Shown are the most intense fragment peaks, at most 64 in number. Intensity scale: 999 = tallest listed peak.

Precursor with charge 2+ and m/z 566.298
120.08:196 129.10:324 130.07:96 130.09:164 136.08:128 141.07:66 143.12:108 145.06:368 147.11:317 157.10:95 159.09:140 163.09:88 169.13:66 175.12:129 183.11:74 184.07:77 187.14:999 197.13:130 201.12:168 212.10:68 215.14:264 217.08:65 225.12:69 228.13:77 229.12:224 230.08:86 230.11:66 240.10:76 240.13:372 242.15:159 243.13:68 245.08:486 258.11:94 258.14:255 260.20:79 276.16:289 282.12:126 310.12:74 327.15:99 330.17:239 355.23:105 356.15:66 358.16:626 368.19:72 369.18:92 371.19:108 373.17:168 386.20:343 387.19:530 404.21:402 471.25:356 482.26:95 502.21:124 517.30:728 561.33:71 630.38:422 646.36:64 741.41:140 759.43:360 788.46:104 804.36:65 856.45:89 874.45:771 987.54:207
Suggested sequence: [Carbamyl]-TLDEILQEK - confident, 99%
Chemical formula: C48H82N12O19
Theoretical neutral mass: 1130.5819 Da
Bond coverage: 8 of 8
Fragment ions: 147.11 y1, 276.16 y2, 404.21 y3, 517.30 y4, 630.38 y5, 759.43 y6, 874.45 y7, 987.54 y8, 145.06 b1, 258.14 b2, 373.17 b3, 502.21 b4, 856.45 b7, 129.10 y1-H2O, 130.09 y1-NH3, 386.20 y3-H2O, 387.19 y3-NH3, 741.41 y6-H2O, 240.13 b2-H2O, 201.12 int LD-CO, 215.14 int EI-CO, 217.08 int DE-CO, 225.12 int EI-H2O, 229.12 int LD, 230.11 int QE-CO, 240.10 int QE-H2O, 242.15 int LQ, 243.13 int EI, 245.08 int DE, 258.11 int QE, 355.23 int ILQ, 358.16 int LDE, 371.19 int LQE, 471.25 int LDEI

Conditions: organism=Homo sapiens. Sample details: clinical group: histologically normal; time: adult; material: monocytes; extract: basic reversed-phase peptide fractionation; method: basic reversed-phase fractionation, LTQ Orbitrap Elite; fraction: 17. The proteins had been digested by trypsin. Fragmentation type: HCD.